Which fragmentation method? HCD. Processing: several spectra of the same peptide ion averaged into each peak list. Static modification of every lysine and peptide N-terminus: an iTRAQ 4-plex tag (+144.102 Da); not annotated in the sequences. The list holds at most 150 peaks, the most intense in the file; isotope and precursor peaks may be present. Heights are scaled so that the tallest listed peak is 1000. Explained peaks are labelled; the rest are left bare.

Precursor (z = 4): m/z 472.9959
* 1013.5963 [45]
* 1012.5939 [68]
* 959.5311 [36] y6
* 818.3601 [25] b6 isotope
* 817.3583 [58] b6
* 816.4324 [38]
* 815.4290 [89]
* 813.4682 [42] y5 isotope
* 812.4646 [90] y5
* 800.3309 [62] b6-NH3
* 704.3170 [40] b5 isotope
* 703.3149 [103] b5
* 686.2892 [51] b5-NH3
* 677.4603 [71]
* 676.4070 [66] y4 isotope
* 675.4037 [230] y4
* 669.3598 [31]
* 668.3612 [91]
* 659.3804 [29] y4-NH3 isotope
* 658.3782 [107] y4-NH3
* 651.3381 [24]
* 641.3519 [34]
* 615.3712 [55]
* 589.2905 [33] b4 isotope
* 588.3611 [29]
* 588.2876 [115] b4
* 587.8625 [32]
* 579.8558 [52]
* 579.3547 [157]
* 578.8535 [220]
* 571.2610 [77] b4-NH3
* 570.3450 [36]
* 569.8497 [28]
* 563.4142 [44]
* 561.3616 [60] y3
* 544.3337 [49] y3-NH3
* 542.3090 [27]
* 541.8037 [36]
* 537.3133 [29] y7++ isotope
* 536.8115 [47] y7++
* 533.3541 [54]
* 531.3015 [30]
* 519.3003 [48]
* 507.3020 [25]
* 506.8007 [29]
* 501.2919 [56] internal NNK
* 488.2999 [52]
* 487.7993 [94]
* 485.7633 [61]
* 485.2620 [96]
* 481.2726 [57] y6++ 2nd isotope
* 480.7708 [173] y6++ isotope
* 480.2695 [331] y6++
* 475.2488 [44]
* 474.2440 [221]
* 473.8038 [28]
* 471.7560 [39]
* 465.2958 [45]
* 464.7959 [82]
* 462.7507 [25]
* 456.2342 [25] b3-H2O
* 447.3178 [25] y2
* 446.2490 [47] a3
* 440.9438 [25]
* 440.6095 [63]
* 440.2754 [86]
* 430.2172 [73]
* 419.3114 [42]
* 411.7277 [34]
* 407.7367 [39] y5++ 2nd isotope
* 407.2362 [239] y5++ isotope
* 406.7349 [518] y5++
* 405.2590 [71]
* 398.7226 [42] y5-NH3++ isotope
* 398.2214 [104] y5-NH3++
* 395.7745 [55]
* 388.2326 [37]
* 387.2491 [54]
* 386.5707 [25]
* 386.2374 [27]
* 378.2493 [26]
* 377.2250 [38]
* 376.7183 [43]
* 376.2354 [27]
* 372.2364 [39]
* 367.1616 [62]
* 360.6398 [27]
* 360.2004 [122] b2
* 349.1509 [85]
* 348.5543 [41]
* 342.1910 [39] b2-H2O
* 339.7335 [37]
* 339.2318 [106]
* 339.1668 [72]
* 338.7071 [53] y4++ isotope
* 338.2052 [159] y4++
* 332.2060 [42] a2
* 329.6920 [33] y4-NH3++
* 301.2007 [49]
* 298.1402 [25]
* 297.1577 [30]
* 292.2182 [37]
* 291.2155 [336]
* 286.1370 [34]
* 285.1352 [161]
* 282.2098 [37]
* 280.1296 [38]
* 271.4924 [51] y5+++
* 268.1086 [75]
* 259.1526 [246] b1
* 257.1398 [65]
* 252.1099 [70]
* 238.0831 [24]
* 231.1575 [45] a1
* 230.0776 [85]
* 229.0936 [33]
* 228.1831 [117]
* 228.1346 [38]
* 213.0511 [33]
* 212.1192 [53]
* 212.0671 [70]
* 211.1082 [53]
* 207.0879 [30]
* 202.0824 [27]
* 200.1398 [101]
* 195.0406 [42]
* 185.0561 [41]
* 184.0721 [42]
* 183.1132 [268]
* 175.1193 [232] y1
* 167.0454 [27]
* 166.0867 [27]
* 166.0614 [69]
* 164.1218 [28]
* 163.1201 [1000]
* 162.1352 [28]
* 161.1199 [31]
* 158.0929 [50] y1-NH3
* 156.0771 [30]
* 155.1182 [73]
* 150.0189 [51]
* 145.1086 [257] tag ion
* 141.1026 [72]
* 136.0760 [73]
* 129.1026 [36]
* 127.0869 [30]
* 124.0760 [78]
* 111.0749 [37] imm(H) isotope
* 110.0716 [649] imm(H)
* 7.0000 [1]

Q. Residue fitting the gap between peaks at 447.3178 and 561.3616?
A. The spacing comes out at 114.0438. That corresponds to asparagine (N), residue mass 114.0429.

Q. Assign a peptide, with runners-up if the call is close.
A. NTNNDNIFHNNKR (99%)